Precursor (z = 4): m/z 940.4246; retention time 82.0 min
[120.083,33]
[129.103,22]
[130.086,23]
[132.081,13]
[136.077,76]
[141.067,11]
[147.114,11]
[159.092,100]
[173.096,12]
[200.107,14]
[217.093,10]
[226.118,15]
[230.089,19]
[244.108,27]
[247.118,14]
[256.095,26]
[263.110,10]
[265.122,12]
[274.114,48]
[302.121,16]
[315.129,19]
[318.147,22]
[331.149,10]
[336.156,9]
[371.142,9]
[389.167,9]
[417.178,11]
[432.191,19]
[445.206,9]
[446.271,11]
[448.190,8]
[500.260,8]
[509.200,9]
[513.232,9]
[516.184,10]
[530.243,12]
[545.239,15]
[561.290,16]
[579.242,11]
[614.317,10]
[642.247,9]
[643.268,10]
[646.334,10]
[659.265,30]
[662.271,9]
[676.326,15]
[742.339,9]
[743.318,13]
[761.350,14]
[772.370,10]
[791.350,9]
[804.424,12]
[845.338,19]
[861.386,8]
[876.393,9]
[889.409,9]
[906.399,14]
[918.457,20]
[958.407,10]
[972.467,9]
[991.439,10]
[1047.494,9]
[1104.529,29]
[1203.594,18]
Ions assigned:
147.114	y1
446.271	y3
561.290	y4
676.326	y5
804.424	y6
918.457	y7
1047.494	y8
1104.529	y9
1203.594	y10
129.103	y1-18
130.086	y1-17
141.067	b2-18
256.095	b3-18
315.129	internal AQD
336.156	internal AYT
120.083	F immonium
136.077	Y immonium
159.092	W immonium
Likeliest peptide: ASDWFNDTSDKVTEYAYTAQDFVGENKDDWIK [fairly high]
Precursor error: -0.1 ppm
Share of listed intensity explained: 43%
Protein's organism: Corynebacterium glutamicum
Measured neutral mass: 3757.669 Da

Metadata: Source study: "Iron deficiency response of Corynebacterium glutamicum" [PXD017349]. Material from Corynebacterium glutamicum ATCC 13032 was analysed. Sample details: strain: ATCC 13032; genotype: wild type; material: cells; medium: glucose minimal medium; time: late exponential phase; treatment: regular iron; dose: 36 µM iron. Enzymatic digestion was performed using trypsin. Instrument for these spectra: TripleTOF 6600.